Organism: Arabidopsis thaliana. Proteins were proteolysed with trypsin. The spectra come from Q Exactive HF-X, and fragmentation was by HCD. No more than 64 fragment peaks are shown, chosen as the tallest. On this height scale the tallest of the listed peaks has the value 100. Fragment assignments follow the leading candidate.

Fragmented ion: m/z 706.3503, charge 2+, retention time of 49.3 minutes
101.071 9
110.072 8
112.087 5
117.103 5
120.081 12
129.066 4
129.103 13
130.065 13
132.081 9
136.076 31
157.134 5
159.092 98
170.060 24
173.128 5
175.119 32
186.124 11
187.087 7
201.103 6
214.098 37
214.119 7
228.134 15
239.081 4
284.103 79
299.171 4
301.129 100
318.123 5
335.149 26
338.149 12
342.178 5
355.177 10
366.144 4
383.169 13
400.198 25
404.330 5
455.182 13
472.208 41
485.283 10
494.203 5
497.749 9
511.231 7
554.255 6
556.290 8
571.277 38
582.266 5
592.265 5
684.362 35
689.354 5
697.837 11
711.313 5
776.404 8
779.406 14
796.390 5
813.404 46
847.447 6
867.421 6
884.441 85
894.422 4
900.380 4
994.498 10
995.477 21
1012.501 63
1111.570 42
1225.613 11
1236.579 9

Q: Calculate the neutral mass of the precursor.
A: It is 1410.686 Da, since (m/z − 1.00728) × 2 gives that value.

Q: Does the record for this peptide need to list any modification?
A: Yes: carbamidomethylation on C10.

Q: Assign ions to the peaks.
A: 175.119 (y(1)), 335.149 (y(2)), 472.208 (y(3)), 571.277 (y(4)), 684.362 (y(5)), 813.404 (y(6)), 884.441 (y(7)), 1012.501 (y(8)), 1111.570 (y(9)), 556.290 (y(9)(2+)), 1225.613 (y(10)), 301.129 (b(2)), 400.198 (b(3)), 318.123 (y(2)-17), 455.182 (y(3)-17), 554.255 (y(4)-17), 867.421 (y(7)-17), 994.498 (y(8)-18), 995.477 (y(8)-17), 497.749 (y(8)-18(2+)), 284.103 (b(2)-17), 383.169 (b(3)-17), 511.231 (b(4)-17), 582.266 (b(5)-17), 711.313 (b(6)-17), 697.837 (precursor-17(2+)), 186.124 (NV-28 internal), 214.119 (NV internal), 228.134 (VQ internal), 299.171 (VQA internal), 342.178 (NVQ internal), 101.071 (immonium Q), 110.072 (immonium H), 112.087 (immonium R-17), 159.092 (immonium W)

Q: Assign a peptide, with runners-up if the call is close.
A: WNVQAEIVHC[+57.0215]R (confidence 99%)

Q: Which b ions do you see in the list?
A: b2 and b3.

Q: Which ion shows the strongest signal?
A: The identity of the m/z 301.129 peak is b(2): the first 2 residues (WN), charge 1+.

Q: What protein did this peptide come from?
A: Photosystem I chlorophyll a/b-binding protein 2, chloroplastic (LHCA2, Q9SYW8), residues 89 to 99 (shared; other genes: 1).

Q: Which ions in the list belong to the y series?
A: y1, y2, y3, y4, y5, y6, y7, y8, y9 and y10.